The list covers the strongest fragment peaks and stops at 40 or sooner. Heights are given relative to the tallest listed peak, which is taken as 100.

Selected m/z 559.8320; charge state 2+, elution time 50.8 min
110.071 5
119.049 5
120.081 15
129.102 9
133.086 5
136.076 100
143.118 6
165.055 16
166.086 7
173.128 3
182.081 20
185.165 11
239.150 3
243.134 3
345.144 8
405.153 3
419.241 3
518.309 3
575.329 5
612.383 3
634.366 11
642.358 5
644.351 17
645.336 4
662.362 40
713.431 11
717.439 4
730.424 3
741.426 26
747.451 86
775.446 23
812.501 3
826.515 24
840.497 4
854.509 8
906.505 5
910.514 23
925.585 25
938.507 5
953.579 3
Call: IVKRDELVF - very likely, 90%
Modified residues: none
Formula: C52H87N13O14
Theoretical neutral mass: 1117.6495 Da
Share of listed intensity explained: 25%
Protein: Histone deacetylase 11 (HDAC11, Q96DB2)
Species: Homo sapiens
Neutral mass: 1117.649 Da
Residues whose order the peaks leave open: I1-V2, K3-D5
Peak labels: 120.081 is imm F | 166.086 is y1 | 185.165 is a2 | 419.241 is b7-NH3++ | 612.383 is b5 | 713.431 is a6 | 741.426 is b6 | 826.515 is a7 | 854.509 is b7 | 906.505 is y7 | 925.585 is a8 | 953.579 is b8
Apparently also in the isolation window: RVYVGSIYY/2 at m/z 560.30, with 182.081 is y1 | 345.144 is y2 | 518.309 is b4 | 575.329 is b5 | 662.362 is b6 | 775.446 is b7 | 938.507 is b8

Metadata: Taxonomy: Homo sapiens. Recorded for this sample: material: lung tumor tissue; clinical group: non-small cell lung carcinoma; extract: MHC class I immunoprecipitation (W6/32), eluted peptides. Enzyme: none (no digestion step). Instrument for these spectra: orbitrap.